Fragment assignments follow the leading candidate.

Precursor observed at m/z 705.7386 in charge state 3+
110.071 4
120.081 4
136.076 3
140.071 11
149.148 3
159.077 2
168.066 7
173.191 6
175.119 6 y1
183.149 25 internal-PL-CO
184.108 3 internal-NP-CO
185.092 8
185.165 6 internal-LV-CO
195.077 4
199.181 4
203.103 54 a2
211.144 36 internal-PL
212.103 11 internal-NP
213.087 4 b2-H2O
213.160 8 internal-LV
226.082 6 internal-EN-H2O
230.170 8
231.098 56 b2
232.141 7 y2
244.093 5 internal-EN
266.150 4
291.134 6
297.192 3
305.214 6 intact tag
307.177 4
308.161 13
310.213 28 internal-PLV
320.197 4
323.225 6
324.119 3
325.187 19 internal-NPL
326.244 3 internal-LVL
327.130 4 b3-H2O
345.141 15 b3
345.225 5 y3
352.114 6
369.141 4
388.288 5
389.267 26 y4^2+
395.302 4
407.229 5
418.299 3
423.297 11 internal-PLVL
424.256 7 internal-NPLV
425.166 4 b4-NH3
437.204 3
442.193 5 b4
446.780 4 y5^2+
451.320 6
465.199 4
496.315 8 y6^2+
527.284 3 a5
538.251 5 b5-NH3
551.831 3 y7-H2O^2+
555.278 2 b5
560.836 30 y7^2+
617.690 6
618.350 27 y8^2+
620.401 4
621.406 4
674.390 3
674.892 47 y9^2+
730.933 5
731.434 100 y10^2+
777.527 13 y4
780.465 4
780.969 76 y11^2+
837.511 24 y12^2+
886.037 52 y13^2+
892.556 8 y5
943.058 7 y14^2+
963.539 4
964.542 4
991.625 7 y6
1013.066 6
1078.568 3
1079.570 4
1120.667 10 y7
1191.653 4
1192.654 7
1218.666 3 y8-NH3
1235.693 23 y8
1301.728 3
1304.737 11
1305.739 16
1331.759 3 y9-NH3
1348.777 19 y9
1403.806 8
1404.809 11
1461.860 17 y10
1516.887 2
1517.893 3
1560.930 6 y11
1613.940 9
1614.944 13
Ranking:
#1 TENPLVLIDEVDK(tmtpro)IGR (very high, 99%)
Elemental formula: C87[13C]7H160N22[15N]2O30; Precursor mass error: +1.5 ppm; Intensity explained: 75%; Source protein: Lon protease homolog, mitochondrial (Lonp1, Q8CGK3); Residues the ladder does not order: T1-E2

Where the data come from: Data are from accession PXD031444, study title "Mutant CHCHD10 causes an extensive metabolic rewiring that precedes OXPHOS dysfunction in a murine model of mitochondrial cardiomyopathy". Material from Mus musculus was analysed. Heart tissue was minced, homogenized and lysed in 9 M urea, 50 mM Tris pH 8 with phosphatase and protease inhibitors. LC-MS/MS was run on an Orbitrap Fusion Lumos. Conditions of this sample: material: heart. The digesting enzyme was trypsin. The instrument in this experiment was Orbitrap Fusion Lumos; ions were fragmented by HCD.